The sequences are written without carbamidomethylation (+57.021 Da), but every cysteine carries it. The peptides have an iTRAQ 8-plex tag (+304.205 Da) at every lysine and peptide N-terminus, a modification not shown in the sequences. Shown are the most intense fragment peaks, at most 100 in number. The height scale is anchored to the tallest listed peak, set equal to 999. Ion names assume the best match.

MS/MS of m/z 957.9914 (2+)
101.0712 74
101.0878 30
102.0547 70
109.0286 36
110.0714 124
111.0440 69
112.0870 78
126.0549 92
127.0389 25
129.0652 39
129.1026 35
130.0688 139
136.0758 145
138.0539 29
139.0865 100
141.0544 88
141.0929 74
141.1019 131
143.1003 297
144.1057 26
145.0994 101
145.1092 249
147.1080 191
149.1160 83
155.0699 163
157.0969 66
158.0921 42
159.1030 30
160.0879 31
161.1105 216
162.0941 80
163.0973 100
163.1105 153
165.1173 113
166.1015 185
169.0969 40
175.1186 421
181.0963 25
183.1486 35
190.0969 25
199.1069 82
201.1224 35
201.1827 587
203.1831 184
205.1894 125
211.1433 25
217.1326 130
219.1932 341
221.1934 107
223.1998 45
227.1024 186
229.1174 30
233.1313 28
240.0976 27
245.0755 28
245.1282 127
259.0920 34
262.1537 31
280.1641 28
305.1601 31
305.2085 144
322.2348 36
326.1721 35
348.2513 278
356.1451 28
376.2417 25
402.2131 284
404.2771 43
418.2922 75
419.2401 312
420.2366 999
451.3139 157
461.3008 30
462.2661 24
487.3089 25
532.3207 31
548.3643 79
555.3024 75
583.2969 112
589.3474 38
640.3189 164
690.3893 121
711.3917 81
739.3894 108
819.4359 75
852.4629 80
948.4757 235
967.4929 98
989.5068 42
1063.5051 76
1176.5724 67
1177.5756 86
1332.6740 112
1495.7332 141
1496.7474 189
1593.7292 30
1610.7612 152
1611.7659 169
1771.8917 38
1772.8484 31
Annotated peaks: y1 +R (175.1186) | y3 +PF (419.2401) | y4 +I (532.3207) | y5 +G (589.3474) | y6 +T (690.3893) | y7 +E (819.4359) | y8 +E (948.4757) | y9 +D (1063.5051) | y10 +L (1176.5724) | y12 +GV (1332.6740) | y13 +Y (1495.7332) | b1 +D (420.2366) | b2 +Y (583.2969) | b3 +G (640.3189) | b4 +V (739.3894) | b5 +L (852.4629) | b6 +D (967.4929) | b11 (1496.7474) | y1-NH3 (158.0921) | y2-NH3 (305.1601) | y3-NH3 (402.2131) | a2 (555.3024) | a4 (711.3917) | imm E (102.0547) | imm R-NH3 (112.0870) | imm Y (136.0758) | intact tag (305.2085) | y10 isotope (1177.5756)
Peptide call: DYGVLDEETGIPFR (confidence 0.99)
PTMs: only the fixed ones
Calculated monoisotopic mass: 1913.9678 Da
Error: +0.3 ppm
Bond coverage: 12 of 13
Order not fixed by the main ion series: P12-F13

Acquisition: Species: Drosophila melanogaster. Recorded for this sample: material: male reproductive system (testis, accessory gland, ejaculatory duct, ejaculatory bulb); extract: TiO2 phosphopeptide enrichment; mixed conditions: Wolbachia wMel-infected and uninfected males, 3 replicates each. The proteins underwent trypsin digestion. Acquisition: HCD on Q Exactive HF.